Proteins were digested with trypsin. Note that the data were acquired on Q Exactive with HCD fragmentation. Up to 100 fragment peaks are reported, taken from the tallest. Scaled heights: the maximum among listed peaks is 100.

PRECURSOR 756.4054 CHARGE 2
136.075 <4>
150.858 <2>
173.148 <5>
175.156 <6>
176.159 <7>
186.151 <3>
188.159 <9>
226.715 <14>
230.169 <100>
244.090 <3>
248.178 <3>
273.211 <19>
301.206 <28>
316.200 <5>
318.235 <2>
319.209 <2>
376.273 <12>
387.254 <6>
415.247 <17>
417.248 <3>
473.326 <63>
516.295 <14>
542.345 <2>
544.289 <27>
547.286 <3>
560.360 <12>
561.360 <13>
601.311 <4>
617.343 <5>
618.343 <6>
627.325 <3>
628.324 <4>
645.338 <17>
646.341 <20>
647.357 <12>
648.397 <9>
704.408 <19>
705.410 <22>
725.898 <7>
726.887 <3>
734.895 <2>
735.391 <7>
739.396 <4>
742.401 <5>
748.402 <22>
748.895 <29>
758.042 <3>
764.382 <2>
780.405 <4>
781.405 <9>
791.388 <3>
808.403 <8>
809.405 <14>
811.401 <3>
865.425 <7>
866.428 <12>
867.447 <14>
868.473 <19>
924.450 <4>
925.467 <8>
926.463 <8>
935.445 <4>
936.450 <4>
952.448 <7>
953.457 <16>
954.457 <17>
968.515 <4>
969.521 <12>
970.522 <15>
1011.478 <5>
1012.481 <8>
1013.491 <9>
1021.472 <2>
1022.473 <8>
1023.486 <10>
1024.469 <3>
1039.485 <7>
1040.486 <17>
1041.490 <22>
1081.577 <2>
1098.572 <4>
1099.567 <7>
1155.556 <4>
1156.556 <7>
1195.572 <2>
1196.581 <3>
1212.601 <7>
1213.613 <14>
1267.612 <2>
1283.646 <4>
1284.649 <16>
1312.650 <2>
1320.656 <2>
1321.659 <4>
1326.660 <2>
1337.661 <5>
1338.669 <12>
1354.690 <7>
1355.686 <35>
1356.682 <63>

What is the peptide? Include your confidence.
(+229.16)-ANETYGSSPK(+229.16), almost certain

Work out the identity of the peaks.
immonium Y 136.08, whole tag 230.17, a1 273.21, b1 301.21, y1 376.27, a2 387.25, b2 415.25, y2 473.33, a3 516.30, y3-H2O 542.35, b3 544.29, y3 560.36, a4 617.34, b4-H2O 627.33, b4 645.34, y5 704.41, a5 780.41, b5 808.40, b6 865.43, a7 924.45, b7 952.45, y7 968.52, a8 1011.48, b8-H2O 1021.47, b8-NH3 1022.47, b8 1039.49

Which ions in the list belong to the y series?
y1, y2, y3, y5 and y7.

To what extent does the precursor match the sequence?
The computed m/z is 756.4089; the error is therefore -4.7 ppm.